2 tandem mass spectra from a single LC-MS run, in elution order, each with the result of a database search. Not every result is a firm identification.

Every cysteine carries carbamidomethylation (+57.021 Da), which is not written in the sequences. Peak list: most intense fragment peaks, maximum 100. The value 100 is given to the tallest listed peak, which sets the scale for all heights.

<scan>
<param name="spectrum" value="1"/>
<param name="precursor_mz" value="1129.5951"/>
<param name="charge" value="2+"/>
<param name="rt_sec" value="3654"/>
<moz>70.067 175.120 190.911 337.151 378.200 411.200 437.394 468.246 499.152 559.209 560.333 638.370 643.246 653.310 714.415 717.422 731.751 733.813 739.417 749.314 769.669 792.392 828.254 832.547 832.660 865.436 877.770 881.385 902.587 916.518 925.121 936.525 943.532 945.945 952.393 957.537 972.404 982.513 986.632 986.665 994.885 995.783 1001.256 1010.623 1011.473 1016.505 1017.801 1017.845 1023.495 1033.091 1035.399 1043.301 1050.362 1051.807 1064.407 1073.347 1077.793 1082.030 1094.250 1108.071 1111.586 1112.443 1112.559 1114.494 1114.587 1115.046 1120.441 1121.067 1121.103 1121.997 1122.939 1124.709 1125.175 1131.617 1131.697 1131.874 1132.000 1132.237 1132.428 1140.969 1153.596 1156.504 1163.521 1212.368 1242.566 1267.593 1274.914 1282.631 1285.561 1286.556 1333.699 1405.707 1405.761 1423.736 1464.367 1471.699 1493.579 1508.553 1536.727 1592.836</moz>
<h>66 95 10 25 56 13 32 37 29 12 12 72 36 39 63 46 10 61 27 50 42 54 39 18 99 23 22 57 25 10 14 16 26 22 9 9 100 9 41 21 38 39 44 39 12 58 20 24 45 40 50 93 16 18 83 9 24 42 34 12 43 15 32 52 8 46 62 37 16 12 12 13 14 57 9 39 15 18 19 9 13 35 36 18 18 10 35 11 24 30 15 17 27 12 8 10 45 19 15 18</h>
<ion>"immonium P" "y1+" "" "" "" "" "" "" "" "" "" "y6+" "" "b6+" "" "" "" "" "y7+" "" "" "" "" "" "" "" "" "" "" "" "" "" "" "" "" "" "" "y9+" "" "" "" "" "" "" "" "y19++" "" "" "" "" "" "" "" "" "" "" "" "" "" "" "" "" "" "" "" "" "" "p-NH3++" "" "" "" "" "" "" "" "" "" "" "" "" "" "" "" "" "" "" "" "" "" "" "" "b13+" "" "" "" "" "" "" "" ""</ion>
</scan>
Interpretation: LISTSEVILPNSENTVGGHLR + a sodium ion in place of a proton (+21.982 Da) (site open) (confidence 0.40); or something unlisted (confidence 0.60)
Neutral mass: 2257.176 Da

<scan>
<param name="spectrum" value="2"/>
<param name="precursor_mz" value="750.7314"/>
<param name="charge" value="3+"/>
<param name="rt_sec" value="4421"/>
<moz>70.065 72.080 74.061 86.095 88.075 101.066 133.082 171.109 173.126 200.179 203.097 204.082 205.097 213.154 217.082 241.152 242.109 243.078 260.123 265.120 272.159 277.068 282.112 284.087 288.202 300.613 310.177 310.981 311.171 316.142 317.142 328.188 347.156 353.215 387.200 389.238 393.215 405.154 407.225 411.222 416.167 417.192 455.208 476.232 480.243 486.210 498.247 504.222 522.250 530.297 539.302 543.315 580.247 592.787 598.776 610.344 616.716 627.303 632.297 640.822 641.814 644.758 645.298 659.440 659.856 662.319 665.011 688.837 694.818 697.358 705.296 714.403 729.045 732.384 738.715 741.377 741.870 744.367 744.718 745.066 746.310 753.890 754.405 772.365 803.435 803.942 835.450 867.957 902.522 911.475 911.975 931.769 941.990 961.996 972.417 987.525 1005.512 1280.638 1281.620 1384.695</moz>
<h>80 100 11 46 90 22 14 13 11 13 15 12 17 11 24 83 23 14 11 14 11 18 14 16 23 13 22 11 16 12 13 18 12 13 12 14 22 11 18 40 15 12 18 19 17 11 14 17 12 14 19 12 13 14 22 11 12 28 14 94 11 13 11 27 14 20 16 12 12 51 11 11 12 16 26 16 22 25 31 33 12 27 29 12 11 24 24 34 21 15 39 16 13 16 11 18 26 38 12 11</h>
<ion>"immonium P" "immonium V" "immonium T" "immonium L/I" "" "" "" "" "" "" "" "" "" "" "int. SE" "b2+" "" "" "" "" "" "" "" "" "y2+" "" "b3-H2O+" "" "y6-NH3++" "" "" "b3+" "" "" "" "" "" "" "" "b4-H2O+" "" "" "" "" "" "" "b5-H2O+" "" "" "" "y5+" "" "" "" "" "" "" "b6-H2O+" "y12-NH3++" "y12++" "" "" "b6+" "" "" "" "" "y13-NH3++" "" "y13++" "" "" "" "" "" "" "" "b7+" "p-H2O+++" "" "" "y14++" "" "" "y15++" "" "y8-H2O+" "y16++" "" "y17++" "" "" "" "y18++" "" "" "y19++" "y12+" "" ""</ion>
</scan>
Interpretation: (+27.99)-LVSTSEVILPNSENTVGGHLR (confidence 0.80); or something unlisted (confidence 0.20)
Neutral mass: 2249.172 Da

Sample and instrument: Species sampled: Morus alba. Experimental condition: material: suspension culture cells; extract: total protein, phenol extraction, tryptic digest; time: 48 h. The enzyme used for digestion was trypsin. Recorded with CID fragmentation (instrument: 6550 iFunnel Q-TOF LC/MS).